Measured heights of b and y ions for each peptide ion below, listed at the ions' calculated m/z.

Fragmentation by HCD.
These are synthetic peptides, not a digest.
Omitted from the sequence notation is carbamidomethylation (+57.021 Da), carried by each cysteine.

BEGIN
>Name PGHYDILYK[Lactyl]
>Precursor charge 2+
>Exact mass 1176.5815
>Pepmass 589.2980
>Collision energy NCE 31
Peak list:
110.071  121 imm H
219.134  999 y1
285.619  29 b5 2+
292.140  113 b3
342.161  22 b6 2+
382.197  667 y2
398.703  10 b7 2+
443.731  1 y6 2+
455.204  108 b4
480.235  3 b8 2+
495.281  55 y3
570.231  337 b5
608.365  5 y4
683.315  279 b6
723.392  2 y5
796.399  290 b7
886.456  1 y6
959.462  75 b8
END

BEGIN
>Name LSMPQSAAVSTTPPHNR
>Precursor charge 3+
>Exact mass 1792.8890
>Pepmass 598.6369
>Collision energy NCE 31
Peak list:
175.119  999 y1
201.123  457 b2
213.614  48 y3 2+
289.162  104 y2
310.667  412 y5 2+
332.164  182 b3
361.191  43 y6 2+
426.221  928 y3
429.217  125 b4
455.230  147 y8 2+
523.274  127 y4
557.275  101 b5
575.802  79 y11 2+
619.318  42 y12 2+
620.326  943 y5
644.307  21 b6
683.347  162 y13 2+
715.344  45 b7
731.873  239 y14 2+
786.381  26 b8
797.394  64 y15 2+
822.422  81 y7
909.454  411 y8
1008.522  173 y9
1079.559  72 y10
1237.628  49 y12
1271.630  31 b13
END

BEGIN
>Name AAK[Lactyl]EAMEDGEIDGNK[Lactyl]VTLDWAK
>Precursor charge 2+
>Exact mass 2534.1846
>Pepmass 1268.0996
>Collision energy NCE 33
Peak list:
143.081  61 b2
147.113  133 y1
218.150  237 y2
343.198  936 b3
404.229  519 y3
472.240  546 b4
519.256  577 y4
543.277  490 b5
632.340  386 y5
674.318  203 b6
733.388  999 y6
803.360  76 b7
832.456  434 y7
975.409  67 b9
1032.572  167 y8
1104.451  98 b10
1146.615  95 y9
1203.637  571 y10
1318.664  463 y11
1431.748  349 y12
1617.812  312 y14
1732.839  210 y15
1861.881  145 y16
1992.922  94 y17
END

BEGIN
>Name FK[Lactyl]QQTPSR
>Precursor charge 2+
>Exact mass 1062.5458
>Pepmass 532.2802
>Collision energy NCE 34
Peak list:
175.119  244 y1
262.151  19 y2
348.192  275 b2
359.204  250 y3
458.746  50 y7 2+
460.251  187 y4
476.250  45 b3
588.310  343 y5
716.369  999 y6
916.485  113 y7
END

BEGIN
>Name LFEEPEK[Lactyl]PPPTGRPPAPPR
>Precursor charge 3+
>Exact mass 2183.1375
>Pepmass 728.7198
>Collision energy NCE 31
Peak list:
175.119  178 y1
261.160  255 b2
272.172  13 y2
317.687  2 y6 2+
369.224  15 y3
390.202  191 b3
424.248  9 y8 2+
474.772  11 y9 2+
519.245  53 b4
523.299  43 y10 2+
570.285  4 b9 2+
571.825  159 y11 2+
620.352  999 y12 2+
634.367  62 y6
669.335  42 b11 2+
720.410  231 y13 2+
745.340  3 b6
784.931  23 y14 2+
824.422  7 b14 2+
833.457  860 y15 2+
897.979  171 y16 2+
945.456  10 b7
948.537  5 y9
962.500  187 y17 2+
1036.034  64 y18 2+
1042.509  2 b8
1045.590  4 y10
1142.643  5 y11
1236.615  19 b10
1239.696  12 y12
END

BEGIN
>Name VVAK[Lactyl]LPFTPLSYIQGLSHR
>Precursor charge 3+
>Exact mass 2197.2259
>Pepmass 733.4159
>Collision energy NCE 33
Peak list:
175.119  108 y1
199.144  310 b2
270.181  88 b3
312.178  46 y2
349.191  7 y6 2+
399.210  116 y3
405.733  9 y7 2+
470.297  199 b4
512.294  37 y4
513.305  12 b9 2+
530.780  23 y9 2+
569.315  246 y5
583.381  100 b5
587.322  22 y10 2+
635.849  374 y11 2+
680.434  11 b6
686.373  210 y12 2+
697.374  328 y6
759.907  14 y13 2+
808.433  352 y14 2+
810.458  197 y7
815.466  13 b14 2+
827.503  10 b7
864.975  104 y15 2+
928.550  36 b8
973.521  213 y8
1060.553  366 y9
1173.637  114 y10
1270.690  999 y11
1371.738  167 y12
1518.806  56 y13
1615.859  153 y14
1728.943  8 y15
END

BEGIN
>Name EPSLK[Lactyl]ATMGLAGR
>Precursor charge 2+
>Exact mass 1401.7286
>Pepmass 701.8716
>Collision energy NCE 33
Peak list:
175.119  136 y1
227.103  80 b2
232.140  94 y2
303.178  133 y3
314.135  16 b3
416.262  44 y4
473.283  233 y5
604.324  181 y6
637.350  37 y12 2+
705.371  460 y7
776.408  999 y8
976.524  537 y9
1089.609  109 y10
1176.641  155 y11
1228.624  37 b12
END

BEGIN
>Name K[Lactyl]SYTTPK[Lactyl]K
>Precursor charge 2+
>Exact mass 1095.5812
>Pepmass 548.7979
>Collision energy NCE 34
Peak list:
147.113  643 y1
273.168  34 y4 2+
288.155  263 b2
347.229  100 y2
444.282  836 y3
448.740  47 y7 2+
451.219  238 b3
545.329  190 y4
552.266  35 b4
646.377  169 y5
653.314  112 b5
809.440  338 y6
896.472  999 y7
950.483  61 b7
END

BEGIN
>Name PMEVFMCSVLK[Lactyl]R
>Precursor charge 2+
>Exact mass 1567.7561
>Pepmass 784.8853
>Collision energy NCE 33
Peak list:
175.119  308 y1
229.101  534 b2
358.143  999 b3
375.235  60 y2
457.212  340 b4
488.319  88 y3
587.388  58 y4
604.280  83 b5
674.420  189 y5
END

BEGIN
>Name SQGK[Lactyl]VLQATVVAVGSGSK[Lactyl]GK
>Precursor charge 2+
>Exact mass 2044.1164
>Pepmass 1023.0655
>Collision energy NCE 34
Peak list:
147.113  46 y1
204.134  107 y2
216.098  314 b2
273.119  95 b3
404.250  150 y3
473.235  544 b4
491.282  84 y4
548.304  203 y5
572.304  233 b5
581.327  34 y12 2+
635.336  224 y6
685.388  103 b6
692.357  999 y7
791.426  431 y8
813.446  52 b7
862.463  643 y9
884.484  61 b8
961.531  457 y10
985.531  30 b9
1060.600  212 y11
1161.647  335 y12
1232.684  433 y13
1360.743  234 y14
1473.827  361 y15
1572.896  118 y16
END

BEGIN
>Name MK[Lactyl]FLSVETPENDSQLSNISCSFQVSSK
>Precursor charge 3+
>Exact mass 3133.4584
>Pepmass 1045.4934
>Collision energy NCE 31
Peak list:
147.113  227 y1
234.145  259 y2
321.177  999 y3
332.164  255 b2
348.190  106 y6 2+
420.245  264 y4
479.232  668 b3
548.304  118 y5
592.316  162 b4
679.348  238 b5
695.372  17 y6
778.417  98 b6
782.404  152 y7
907.459  27 b7
942.435  22 y8
1008.507  302 b8
1142.551  48 y10
1234.602  104 b10
1343.626  18 y12
1348.645  37 b11
1463.672  14 b12
END

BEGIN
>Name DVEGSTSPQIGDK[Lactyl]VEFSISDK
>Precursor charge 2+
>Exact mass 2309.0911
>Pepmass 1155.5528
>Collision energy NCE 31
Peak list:
147.113  222 y1
215.103  257 b2
262.140  148 y2
344.145  126 b3
349.172  520 y3
401.167  350 b4
462.256  257 y4
488.199  128 b5
549.288  531 y5
589.246  33 b6
620.309  39 y10 2+
676.278  83 b7
696.356  313 y6
705.362  75 y12 2+
743.357  25 b14 2+
817.917  602 y14 2+
825.399  577 y7
861.433  161 y15 2+
881.413  53 b16 2+
901.390  87 b9
924.467  185 y8
955.473  34 y17 2+
983.984  9 y18 2+
1014.474  150 b10
1048.505  100 y19 2+
1124.583  210 y9
1186.522  23 b12
1239.610  132 y10
1296.632  999 y11
1409.716  175 y12
1485.707  101 b14
1537.774  66 y13
1614.749  33 b15
1634.827  802 y14
1721.859  208 y15
1822.907  80 y16
1966.960  23 y18
END

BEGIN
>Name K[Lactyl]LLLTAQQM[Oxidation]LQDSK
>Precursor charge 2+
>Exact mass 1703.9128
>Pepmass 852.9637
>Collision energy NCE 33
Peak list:
147.113  63 y1
234.145  125 y2
314.207  747 b2
349.172  145 y3
427.292  999 b3
477.230  85 y4
497.237  23 y8 2+
540.376  45 b4
590.314  146 y5
641.423  33 b5
737.350  97 y6
865.408  84 y7
993.467  109 y8
1064.504  274 y9
1165.552  407 y10
1278.636  245 y11
1391.720  219 y12
1504.804  33 y13
END